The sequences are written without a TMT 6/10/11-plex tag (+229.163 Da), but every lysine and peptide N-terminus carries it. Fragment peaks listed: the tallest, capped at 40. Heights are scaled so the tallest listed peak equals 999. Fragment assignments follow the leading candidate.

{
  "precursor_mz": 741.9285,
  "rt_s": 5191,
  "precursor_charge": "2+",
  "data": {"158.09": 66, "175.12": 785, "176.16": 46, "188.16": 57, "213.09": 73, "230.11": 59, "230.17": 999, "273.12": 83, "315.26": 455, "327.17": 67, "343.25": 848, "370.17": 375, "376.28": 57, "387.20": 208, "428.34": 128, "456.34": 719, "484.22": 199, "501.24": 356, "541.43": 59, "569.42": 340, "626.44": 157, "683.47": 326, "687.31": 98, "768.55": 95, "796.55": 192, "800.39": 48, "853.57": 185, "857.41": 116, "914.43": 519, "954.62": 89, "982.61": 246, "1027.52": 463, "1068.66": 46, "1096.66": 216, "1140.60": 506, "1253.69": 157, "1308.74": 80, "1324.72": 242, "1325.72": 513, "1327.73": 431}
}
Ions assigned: y1 +R 175.12, y3 +PD 387.20, y4 +N 501.24, y6 +GE 687.31, y7 +L 800.39, y8 +G 857.41, y9 +G 914.43, y10 +L 1027.52, y11 +L 1140.60, b1 +L 343.25, b2 +L 456.34, b3 +L 569.42, b4 +G 626.44, b5 +G 683.47, b6 +L 796.55, b7 +G 853.57, b8 +E 982.61, b9 +N 1096.66, b11 +PD 1308.74, y1-NH3 158.09, y2-NH3 273.12, y3-NH3 370.17, y4-NH3 484.22, a1 315.26, a2 428.34, a3 541.43, a6 768.55, a8 954.62, a9 1068.66, int(PD) 213.09, cleaved tag 230.17
Assignment: LLLGGLGENPDR - confident, 99%
Modified residues: only the fixed ones; Chemical formula: C62[13C]4H112N17[15N]O20; Monoisotopic mass: 1481.8405 Da; Mass error: +1.3 ppm; Intensity explained: 85%; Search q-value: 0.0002; Measured neutral mass: 1481.842 Da; Order not fixed by the main ion series: P10-D11

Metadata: Taxonomy: Drosophila melanogaster. The sample: run type: fraction series; strain: w1118; material: thorax (skeletal muscle), male; mixed conditions: age 1 week and 8 weeks; fraction: 9. The protein sample was treated with trypsin for digestion. The fragmentation method was HCD, and the measurements were made on Orbitrap Fusion.